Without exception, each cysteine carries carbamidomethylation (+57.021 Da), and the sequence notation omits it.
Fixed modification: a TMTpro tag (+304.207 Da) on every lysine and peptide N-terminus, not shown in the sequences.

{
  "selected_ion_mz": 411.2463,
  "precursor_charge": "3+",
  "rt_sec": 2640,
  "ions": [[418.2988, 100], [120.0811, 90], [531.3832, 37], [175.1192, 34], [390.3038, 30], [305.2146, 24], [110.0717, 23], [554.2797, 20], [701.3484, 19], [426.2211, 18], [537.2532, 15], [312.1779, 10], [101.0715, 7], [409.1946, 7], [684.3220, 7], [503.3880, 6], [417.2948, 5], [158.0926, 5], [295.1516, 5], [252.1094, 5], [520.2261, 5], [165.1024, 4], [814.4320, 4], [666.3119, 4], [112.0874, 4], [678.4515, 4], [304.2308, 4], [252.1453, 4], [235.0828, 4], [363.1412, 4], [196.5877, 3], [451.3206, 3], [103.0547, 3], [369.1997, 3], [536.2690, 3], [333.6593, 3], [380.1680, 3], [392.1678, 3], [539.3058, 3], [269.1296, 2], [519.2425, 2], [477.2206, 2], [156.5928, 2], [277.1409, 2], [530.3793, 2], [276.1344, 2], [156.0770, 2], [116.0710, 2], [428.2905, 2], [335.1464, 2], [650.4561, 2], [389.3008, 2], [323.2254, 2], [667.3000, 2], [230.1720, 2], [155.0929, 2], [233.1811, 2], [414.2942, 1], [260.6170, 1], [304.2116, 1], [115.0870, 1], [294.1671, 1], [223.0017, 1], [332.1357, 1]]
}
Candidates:
- LIFQNHR 99%
Formula: C50[13C]7H91N15[15N]2O13 | Theoretical neutral mass: 1230.7158 Da | Error: +1.0 ppm | Bond coverage: 6 of 6 | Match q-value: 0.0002 | Order taken from the database: none
Ions assigned: 418.30 (b1); 120.08 (imm F); 531.38 (b2); 175.12 (y1); 390.30 (a1); 305.21 (intact tag); 110.07 (imm H); 554.28 (y4); 701.35 (y5); 426.22 (y3); 537.25 (y4-NH3); 312.18 (y2); 101.07 (imm Q); 409.19 (y3-NH3); 684.32 (y5-NH3); 503.39 (a2); 158.09 (y1-NH3); 295.15 (y2-NH3); 252.11 (int NH); 814.43 (y6); 112.09 (imm R-NH3); 678.45 (b3); 536.27 (y4-H2O); 380.17 (int QNH); 269.13 (y4-NH3(2+)); 156.59 (y2(2+)); 276.13 (int FQ); 650.46 (a3); 294.17 (y2-H2O)

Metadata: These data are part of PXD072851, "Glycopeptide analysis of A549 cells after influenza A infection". Experimental condition: organism: Homo sapiens; influenza A virus; strain: A549; material: cells; fraction: F14. Peptides were produced with trypsin as the protease. Acquired with HCD fragmentation.